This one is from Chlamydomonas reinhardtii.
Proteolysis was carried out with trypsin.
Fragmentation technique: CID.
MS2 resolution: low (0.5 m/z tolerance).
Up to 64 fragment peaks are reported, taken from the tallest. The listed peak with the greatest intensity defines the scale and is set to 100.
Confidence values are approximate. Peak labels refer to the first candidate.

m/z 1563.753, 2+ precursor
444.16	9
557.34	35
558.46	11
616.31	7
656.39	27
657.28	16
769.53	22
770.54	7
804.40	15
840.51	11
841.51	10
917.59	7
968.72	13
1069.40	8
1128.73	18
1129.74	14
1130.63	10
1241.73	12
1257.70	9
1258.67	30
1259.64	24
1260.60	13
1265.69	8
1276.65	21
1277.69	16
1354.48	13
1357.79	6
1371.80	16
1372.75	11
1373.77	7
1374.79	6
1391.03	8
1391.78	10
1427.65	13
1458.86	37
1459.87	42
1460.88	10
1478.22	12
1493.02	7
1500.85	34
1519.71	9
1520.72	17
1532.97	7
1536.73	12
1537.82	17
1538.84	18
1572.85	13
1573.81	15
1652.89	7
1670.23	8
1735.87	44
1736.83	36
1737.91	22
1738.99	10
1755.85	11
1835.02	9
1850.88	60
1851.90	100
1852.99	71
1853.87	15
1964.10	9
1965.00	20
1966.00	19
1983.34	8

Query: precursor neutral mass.
3125.491 Da, which is the difference m/z − 1.00728 multiplied by 2.

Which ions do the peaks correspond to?
444.16 y4, 557.34 y5, 558.46 y5 iso1, 656.39 y6, 769.53 y7, 770.54 y7 iso1, 804.40 b8-H2O, 840.51 y8, 968.72 y9, 1128.73 y10, 1129.74 y10 iso1, 1257.70 y11, 1258.67 b12-H2O, 1276.65 b12, 1277.69 b12 iso1, 1371.80 y12, 1372.75 y12 iso1, 1391.78 b13, 1458.86 y13, 1536.73 b14-H2O, 1537.82 b14-NH3, 1538.84 b14-NH3 iso1, 1572.85 y14, 1573.81 y14 iso1, 1735.87 y15, 1736.83 y15 iso1, 1755.85 b16, 1850.88 y16, 1851.90 b17-H2O, 1852.99 b17-H2O iso1, 1964.10 y17

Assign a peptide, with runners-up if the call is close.
TATFC[+57.0215]AGILNNIDYNSNEC[+57.0215]QALVLAPTR
Reliability: near certain

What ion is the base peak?
m/z 1851.90: b17-H2O, the first 17 residues (TATFCAGILNNIDYNSN), charge 1+ after loss of water.

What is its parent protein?
RNA helicase (CHLRE_06g298650v5, A0A2K3DQS2), residues 142 to 169.

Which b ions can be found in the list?
b12, b13 and b16.

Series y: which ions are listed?
y4, y5, y6, y7, y8, y9, y10, y11, y12, y13, y14, y15, y16 and y17.